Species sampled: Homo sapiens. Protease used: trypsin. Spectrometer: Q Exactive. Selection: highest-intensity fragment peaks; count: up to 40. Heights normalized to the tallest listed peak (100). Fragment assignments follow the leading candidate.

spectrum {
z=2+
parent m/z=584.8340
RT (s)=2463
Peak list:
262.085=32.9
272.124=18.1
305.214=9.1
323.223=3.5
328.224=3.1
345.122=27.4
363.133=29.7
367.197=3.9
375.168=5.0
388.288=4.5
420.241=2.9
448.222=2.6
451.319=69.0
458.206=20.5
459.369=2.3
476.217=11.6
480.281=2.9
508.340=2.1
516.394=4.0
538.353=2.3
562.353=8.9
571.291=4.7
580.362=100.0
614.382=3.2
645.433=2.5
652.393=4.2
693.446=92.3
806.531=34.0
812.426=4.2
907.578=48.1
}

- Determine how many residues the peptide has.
  7 residues.

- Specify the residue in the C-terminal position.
  K = lysine.

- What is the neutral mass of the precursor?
  1167.653 Da, which is the difference m/z − 1.00728 multiplied by 2.

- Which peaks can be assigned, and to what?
  451.319 = y1 +K[TMTpro] | 580.362 = y2 +E | 693.446 = y3 +L | 806.531 = y4 +L | 907.578 = y5 +T | 262.085 = b2 +TC[Carbamidomethyl] | 363.133 = b3 +T | 476.217 = b4 +L | 562.353 = y2-H2O | 345.122 = b3-H2O | 458.206 = b4-H2O | 571.291 = b5-H2O | 448.222 = a4 | 328.224 = TLL internal | 375.168 = C[Carbamidomethyl]TL internal | 305.214 = intact tag

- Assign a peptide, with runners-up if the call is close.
  1. TC[Carbamidomethyl]TLLEK[TMTpro] (0.99)

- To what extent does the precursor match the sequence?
  Theory gives m/z 584.8320; the error is then +3.5 ppm.

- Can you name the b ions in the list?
  b2, b3 and b4.

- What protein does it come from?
  Aspartyl/asparaginyl beta-hydroxylase (ASPH, Q12797), residues 647 to 653.